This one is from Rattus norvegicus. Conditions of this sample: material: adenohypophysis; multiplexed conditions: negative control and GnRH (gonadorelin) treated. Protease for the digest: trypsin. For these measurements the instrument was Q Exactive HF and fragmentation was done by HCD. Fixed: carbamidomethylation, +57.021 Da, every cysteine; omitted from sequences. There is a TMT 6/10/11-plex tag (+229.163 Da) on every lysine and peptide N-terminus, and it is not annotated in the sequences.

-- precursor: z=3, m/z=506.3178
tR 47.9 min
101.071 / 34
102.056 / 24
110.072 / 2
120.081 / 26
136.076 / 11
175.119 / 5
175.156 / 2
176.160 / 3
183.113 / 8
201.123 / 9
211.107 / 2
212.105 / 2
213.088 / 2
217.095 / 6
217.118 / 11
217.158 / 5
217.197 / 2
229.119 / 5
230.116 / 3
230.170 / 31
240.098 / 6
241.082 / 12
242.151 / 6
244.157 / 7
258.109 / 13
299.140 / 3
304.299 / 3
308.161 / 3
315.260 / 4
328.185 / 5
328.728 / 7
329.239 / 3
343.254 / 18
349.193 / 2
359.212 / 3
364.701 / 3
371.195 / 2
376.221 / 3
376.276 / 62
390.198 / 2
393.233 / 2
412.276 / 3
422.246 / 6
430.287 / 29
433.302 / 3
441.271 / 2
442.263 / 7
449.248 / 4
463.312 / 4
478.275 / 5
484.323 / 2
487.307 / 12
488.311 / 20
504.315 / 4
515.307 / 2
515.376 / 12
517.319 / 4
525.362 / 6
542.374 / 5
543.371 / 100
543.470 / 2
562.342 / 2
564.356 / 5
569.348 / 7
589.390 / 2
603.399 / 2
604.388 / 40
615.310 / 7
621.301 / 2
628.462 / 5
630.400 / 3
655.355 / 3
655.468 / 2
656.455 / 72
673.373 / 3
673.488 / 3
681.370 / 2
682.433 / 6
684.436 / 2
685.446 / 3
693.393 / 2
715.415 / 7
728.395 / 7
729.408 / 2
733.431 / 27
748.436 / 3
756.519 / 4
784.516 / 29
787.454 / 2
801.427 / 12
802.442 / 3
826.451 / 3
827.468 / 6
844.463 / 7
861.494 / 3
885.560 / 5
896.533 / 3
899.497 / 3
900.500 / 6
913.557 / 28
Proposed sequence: LSLLQEVEK, 99%
Molecular formula: C63[13C]8H123N13[15N]2O20; Theoretical neutral mass: 1515.9278 Da; Mass error: +2.5 ppm; Backbone bonds with an ion: 7 of 8; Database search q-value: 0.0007; Source protein: Kinesin-like protein KIF1A (Kif1a, F1M4A4); Protein positions: 1399-1407; Taxon: Rattus norvegicus; Precursor neutral mass: 1515.932 Da
Assignments: b3+ = 543.371 | b4+ = 656.455 | y1+ = 376.276 | y3+ = 604.388 | immonium Q = 101.071 | intact tag = 230.170 | b2+ = 430.287 | b5+ = 784.516 | b6+ = 913.557 | y4+ = 733.431 | immonium E = 102.056 | b1+ = 343.254 | int QE = 258.109 | y2-H2O+ = 487.307 | a3+ = 515.376 | int SL = 201.123 | int SL-H2O = 183.113 | y4-H2O+ = 715.415 | int SLLQ = 442.263 | y5-NH3+ = 844.463 | y2-H2O++ = 244.157 | int LQ = 242.151 | int QE-H2O = 240.098 | b3-H2O+ = 525.362 | y5-H2O++ = 422.246 | a4+ = 628.462 | a6+ = 885.560 | int EV = 229.119 | a1+ = 315.260 | a5+ = 756.519 | b2-H2O+ = 412.276 | int QE-CO = 230.116 | y5+ = 861.494 | b6-NH3+ = 896.533 | int EV-H2O = 211.107 | int LQE = 371.195